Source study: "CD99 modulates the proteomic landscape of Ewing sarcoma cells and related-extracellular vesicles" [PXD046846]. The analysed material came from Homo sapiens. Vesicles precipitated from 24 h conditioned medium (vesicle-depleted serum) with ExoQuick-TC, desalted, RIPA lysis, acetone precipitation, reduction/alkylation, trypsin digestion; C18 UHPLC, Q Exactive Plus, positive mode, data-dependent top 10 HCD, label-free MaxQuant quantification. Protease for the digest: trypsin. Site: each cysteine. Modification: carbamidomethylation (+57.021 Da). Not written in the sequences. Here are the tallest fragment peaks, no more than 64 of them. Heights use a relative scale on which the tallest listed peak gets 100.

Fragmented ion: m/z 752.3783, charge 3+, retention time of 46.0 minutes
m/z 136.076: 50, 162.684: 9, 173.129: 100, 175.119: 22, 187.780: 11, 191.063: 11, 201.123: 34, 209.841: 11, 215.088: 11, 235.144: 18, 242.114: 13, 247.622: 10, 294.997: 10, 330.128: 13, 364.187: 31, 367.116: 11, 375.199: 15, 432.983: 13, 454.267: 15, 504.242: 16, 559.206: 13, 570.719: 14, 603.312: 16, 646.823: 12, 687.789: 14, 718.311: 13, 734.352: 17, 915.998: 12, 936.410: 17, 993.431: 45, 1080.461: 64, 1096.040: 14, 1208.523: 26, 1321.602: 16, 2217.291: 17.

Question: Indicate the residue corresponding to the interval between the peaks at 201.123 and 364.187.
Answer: The distance between the peaks is 163.064, which fits the residue mass of tyrosine (Y), 163.063.

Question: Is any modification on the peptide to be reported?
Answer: No, nothing to report.

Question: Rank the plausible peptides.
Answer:
#1 SIYVSATVILQSGSDMVEAER - very high, 99%

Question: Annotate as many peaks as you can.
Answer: 173.129 is a2, 1080.461 is y10, 136.076 is immonium Y, 993.431 is y9, 201.123 is b2, 364.187 is b3, 1208.523 is y11, 175.119 is y1, 734.352 is y6, 936.410 is y8, 1321.602 is y12, 603.312 is y5, 504.242 is y4, 375.199 is y3, 330.128 is internal EAE